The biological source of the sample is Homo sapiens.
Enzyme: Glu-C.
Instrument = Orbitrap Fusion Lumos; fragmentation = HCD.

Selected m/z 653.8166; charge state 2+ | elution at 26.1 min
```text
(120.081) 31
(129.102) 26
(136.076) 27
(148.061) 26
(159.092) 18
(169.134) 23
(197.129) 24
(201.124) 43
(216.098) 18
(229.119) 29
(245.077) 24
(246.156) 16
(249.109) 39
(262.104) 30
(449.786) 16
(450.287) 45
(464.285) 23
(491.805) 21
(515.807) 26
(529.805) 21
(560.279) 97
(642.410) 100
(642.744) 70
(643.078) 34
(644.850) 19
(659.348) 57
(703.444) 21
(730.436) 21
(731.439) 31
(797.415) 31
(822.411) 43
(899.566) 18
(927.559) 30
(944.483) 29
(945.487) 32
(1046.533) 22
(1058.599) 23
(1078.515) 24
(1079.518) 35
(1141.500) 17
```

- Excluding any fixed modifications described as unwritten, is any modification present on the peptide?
  None to report.

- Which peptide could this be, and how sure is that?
  VEPRESVFTNE
Assignment confidence: 0.99

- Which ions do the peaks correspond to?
  201.124,a2+
945.487,b8+ M+1
797.415,b7+
120.081,imm F
262.104,y2+
944.483,b8+
229.119,b2+
148.061,y1+
245.077,y2-NH3+
1078.515,y9+

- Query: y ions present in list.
  y1, y2 and y9.

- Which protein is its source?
  18S rRNA (guanine-N(7))-methyltransferase (BUD23, O43709), residues 223 to 233.

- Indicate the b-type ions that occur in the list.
  b2, b7 and b8.